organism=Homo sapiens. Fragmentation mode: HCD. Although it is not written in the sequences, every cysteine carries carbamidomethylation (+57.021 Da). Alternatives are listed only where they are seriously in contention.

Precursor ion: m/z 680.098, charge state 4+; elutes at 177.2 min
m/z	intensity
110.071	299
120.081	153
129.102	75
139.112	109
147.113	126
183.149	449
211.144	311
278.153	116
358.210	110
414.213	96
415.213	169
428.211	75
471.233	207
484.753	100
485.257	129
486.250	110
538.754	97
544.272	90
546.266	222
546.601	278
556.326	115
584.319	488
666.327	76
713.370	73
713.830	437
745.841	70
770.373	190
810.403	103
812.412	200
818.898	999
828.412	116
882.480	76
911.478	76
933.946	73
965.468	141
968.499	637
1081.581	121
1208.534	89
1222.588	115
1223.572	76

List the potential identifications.
IYHGIPMVGIPLFADQHDNIAHMK
Reliability: almost certain, 99%

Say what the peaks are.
{"110.071": "Imm-H", "120.081": "Imm-F", "129.102": "y1-H2O", "147.113": "y1", "183.149": "IP-CO internal", "211.144": "IP internal", "278.153": "y2", "358.210": "PLF internal", "414.213": "b3", "415.213": "y3", "471.233": "b4", "484.753": "b9^2", "486.250": "y4", "538.754": "y9-NH3^2", "544.272": "PLFAD internal", "546.266": "y14^3", "546.601": "y14^3+i", "556.326": "a5", "584.319": "b5", "713.370": "y6", "713.830": "y12^2", "770.373": "y13^2", "810.403": "y7-H2O", "812.412": "b7", "818.898": "y14^2", "828.412": "y7", "911.478": "b8", "965.468": "y8", "968.499": "b9", "1081.581": "b10", "1208.534": "y10"}

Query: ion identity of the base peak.
For m/z 818.898, the assignment is y14^2: the last 14 residues (PLFADQHDNIAHMK), charge 2+.

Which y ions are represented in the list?
y1, y2, y3, y4, y6, y7, y8, y10, y12, y13 and y14.

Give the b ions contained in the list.
b3, b4, b5, b7, b8, b9 and b10.

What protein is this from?
UDP-glucuronosyltransferase 2B15 (UGT2B15, P54855), residues 385 to 408; it is shared, with other genes numbering 1.